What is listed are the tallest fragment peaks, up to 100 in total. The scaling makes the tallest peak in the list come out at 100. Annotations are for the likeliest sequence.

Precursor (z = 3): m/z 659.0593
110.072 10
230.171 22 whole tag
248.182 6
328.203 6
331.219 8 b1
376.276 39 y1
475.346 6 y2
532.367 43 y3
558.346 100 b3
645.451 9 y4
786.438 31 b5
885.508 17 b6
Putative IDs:
1. [+229.1629]-TLNPMVTGTSVLGVK[+229.1629] (0.99)
Chemical formula: C82[13C]8H157N19[15N]2O25S
Precursor mass error: -1.4 ppm
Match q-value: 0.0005
Species: Danio rerio
Observed mass: 1974.156 Da
Specificity: one end was not made by the enzyme
Order not fixed by the main ion series: L2-N3, P4-M5, T7-V11

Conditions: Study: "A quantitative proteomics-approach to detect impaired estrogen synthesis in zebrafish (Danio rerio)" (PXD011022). The sample analysed here came from Danio rerio. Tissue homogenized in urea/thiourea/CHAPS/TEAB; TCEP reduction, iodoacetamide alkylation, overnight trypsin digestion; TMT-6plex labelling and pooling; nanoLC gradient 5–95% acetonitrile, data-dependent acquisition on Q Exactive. Cleavage enzyme: trypsin. The peptides were measured on Q Exactive.